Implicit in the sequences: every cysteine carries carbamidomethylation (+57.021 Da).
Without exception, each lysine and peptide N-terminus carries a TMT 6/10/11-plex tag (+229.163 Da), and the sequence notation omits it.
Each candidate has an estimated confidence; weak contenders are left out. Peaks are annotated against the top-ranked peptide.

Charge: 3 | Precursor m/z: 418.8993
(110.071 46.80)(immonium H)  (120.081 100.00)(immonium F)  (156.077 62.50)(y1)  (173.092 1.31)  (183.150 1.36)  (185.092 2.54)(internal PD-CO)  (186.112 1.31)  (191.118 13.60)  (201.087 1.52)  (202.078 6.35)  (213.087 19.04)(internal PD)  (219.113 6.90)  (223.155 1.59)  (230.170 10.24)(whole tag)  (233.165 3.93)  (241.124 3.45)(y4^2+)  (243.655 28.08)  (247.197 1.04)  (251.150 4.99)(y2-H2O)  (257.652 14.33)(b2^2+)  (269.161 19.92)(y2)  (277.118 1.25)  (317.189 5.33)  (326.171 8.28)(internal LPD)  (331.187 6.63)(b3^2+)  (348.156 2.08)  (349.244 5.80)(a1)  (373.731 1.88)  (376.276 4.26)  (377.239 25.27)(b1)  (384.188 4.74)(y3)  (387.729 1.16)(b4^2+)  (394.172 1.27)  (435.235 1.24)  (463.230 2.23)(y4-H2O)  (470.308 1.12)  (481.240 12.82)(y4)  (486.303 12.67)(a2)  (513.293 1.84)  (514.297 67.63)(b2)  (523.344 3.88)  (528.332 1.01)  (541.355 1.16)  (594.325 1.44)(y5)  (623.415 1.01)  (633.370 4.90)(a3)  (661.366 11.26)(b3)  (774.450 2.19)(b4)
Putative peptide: FHFLPDLH
Assignment confidence: 99%
Other candidates: none close
Modified residues: only the fixed ones
Elemental formula: C59[13C]4H88N13[15N]O13
Calculated mass: 1253.6760 Da
Precursor mass error: +0.1 ppm
Share of listed intensity explained: 83%
Cleavages seen: 7 of 7
From protein: SusC/RagA family TonB-linked outer membrane protein (EG352_00080, A0A4U8VJA6)
Residues: 374-381
Specificity: one end was not made by the enzyme

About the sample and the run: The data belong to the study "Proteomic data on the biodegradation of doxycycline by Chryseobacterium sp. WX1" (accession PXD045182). Biological source: Chryseobacterium sp. P567. Sample conditions: strain: WX1; material: cells; time: 24 h; medium: doxycycline degradation medium. Cleavage enzyme: trypsin. The instrument was Orbitrap Exploris 480, and the fragmentation method was HCD.